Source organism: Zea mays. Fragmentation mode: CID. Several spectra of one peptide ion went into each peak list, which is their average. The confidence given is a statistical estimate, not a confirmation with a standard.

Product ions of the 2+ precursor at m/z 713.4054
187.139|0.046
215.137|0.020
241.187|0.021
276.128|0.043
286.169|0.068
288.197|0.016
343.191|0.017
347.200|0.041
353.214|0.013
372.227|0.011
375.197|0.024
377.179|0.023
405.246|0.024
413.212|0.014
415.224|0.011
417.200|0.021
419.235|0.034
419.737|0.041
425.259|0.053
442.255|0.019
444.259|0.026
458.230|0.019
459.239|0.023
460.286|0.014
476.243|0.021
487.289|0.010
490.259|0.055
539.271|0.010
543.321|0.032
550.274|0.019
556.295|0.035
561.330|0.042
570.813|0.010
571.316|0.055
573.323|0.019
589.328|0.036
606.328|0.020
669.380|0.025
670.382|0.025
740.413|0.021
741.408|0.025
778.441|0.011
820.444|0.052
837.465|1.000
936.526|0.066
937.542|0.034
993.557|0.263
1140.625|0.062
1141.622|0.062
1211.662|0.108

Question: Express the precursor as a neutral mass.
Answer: The expression (m/z − 1.00728) × 2 evaluates to 1424.796 Da.

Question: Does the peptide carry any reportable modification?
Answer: No modifications to list.

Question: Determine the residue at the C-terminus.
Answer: Residue: arginine (R).

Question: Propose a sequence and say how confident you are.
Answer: TIAFGVPALMHIR 0.99

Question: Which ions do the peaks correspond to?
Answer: 288.197 (y2); 425.259 (y3); 556.295 (y4); 669.380 (y5); 740.413 (y6); 837.465 (y7); 419.235 (y7^2); 936.526 (y8); 993.557 (y9); 1140.625 (y10); 570.813 (y10^2); 1211.662 (y11); 606.328 (y11^2); 215.137 (b2); 286.169 (b3); 490.259 (b5); 589.328 (b6); 539.271 (y4-NH3); 820.444 (y7-NH3); 415.224 (b4-H2O); 571.316 (b6-H2O); 187.139 (a2); 561.330 (a6); 276.128 (internal AFG); 375.197 (internal AFGV); 413.212 (internal PALM); 550.274 (internal PALMH); 937.542 (y8 iso1); 1141.622 (y10 iso1)

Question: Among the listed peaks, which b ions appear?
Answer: b2, b3, b5 and b6.